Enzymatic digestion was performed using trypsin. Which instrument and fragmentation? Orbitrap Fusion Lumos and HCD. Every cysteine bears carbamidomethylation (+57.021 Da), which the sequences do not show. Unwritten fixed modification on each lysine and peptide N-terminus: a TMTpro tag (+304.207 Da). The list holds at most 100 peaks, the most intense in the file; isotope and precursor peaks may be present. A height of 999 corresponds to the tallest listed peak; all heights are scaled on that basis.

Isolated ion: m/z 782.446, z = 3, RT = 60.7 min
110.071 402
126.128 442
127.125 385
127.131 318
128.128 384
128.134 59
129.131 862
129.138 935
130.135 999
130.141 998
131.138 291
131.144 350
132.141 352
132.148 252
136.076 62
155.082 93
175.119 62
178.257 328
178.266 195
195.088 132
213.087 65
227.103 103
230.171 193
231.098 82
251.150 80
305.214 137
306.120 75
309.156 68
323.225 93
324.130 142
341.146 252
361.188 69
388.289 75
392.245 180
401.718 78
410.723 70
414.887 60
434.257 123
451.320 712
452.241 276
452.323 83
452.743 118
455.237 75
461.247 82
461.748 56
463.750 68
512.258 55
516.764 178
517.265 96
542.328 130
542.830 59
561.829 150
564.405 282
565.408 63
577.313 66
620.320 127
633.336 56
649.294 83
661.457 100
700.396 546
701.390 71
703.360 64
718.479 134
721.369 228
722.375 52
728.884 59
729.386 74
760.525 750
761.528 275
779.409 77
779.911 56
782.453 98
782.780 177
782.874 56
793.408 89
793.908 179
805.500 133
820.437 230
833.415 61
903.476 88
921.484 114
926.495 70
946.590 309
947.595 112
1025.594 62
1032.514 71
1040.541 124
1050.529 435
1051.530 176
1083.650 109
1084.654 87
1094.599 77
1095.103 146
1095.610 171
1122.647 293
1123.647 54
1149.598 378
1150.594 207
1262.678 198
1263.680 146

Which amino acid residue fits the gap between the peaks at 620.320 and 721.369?
Gap of 101.049 observed, consistent with residue mass 101.048 for threonine (T).

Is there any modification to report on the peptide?
Modifications to report: none.

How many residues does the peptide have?
Residues: 16.

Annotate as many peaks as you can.
110.071 (imm. H) | 126.128 (tag reporter) | 127.125 (tag reporter) | 127.131 (tag reporter) | 128.128 (tag reporter) | 128.134 (tag reporter) | 129.131 (tag reporter) | 129.138 (tag reporter) | 130.135 (tag reporter) | 130.141 (tag reporter) | 131.138 (tag reporter) | 131.144 (tag reporter) | 132.141 (tag reporter) | 132.148 (tag reporter) | 195.088 (int(HG)) | 213.087 (int(ET-H2O)) | 227.103 (int(EP)) | 231.098 (int(ET)) | 251.150 (int(IH)) | 305.214 (whole tag) | 306.120 (int(HGE-H2O)) | 324.130 (int(HGE)) | 434.257 (b1) | 451.320 (y1) | 452.323 (y1 13C) | 542.328 (y7++) | 542.830 (y7++ 13C) | 564.405 (y2) | 565.408 (y2 13C) | 620.320 (b3) | 703.360 (b4-H2O) | 721.369 (b4) | 722.375 (b4 13C) | 728.884 (b11++) | 729.386 (b11++ 13C) | 760.525 (y4) | 761.528 (y4 13C) | 793.408 (b12++) | 820.437 (b5) | 903.476 (b6-H2O) | 921.484 (b6) | 946.590 (y6) | 947.595 (y6 13C) | 1032.514 (b7-H2O) | 1050.529 (b7) | 1051.530 (b7 13C) | 1083.650 (y7) | 1084.654 (y7 13C) | 1149.598 (b8) | 1150.594 (b8 13C) | 1262.678 (b9) | 1263.680 (b9 13C)

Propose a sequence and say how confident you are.
EGETVTEVIHGEPVIK, probability 99%
Probable co-eluting peptide: SPPNPENIAPGYSGPLK/3 at m/z 782.78, with 661.457 (y3) | 700.396 (b4) | 718.479 (y4) | 926.495 (b6) | 1025.594 (y7) | 1122.647 (y8)